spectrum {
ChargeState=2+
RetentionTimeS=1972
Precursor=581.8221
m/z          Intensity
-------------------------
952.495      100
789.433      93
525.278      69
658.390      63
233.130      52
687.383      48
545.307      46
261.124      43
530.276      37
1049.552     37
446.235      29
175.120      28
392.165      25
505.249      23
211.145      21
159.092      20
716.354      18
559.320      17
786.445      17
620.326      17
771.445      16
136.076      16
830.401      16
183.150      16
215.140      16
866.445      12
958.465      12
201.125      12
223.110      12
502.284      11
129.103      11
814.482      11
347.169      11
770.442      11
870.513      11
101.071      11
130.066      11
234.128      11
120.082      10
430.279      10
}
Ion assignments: 175.120 = y1+ +R, 347.169 = y3+ +GD, 446.235 = y4+ +V, 545.307 = y5+ +V, 658.390 = y6+ +L, 789.433 = y7+ +M, 952.495 = y8+ +Y, 1049.552 = y9+ +P, 525.278 = y9++, 211.145 = b2+ +IP, 505.249 = b4+ +YM, 183.150 = a2+, 233.130 = PY-CO internal, 261.124 = PY internal, 392.165 = PYM internal, 136.076 = imm. Y
Sequences that fit:
#1 IPYMLVVGDR | confident
Monoisotopic mass: 1161.6216 Da
Explained intensity: 64%
Bond coverage: 8 of 9
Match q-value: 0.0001

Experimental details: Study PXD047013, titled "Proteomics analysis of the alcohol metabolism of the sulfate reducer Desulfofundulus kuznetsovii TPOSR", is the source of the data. The sample analysed here came from Desulfofundulus sp. TPOSR. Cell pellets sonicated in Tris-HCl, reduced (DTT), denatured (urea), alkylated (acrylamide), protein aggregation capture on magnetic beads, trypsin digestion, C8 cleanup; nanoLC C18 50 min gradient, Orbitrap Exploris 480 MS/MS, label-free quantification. Recorded for this sample: strain: TPOSR (DSM 110707); genome: GCF_011393055.1; material: cells; treatment: lactate (20 mM) as electron donor; time: mid-exponential phase. Proteins were subjected to digestion with trypsin. Mass spectrometer Orbitrap Exploris 480, fragmentation HCD.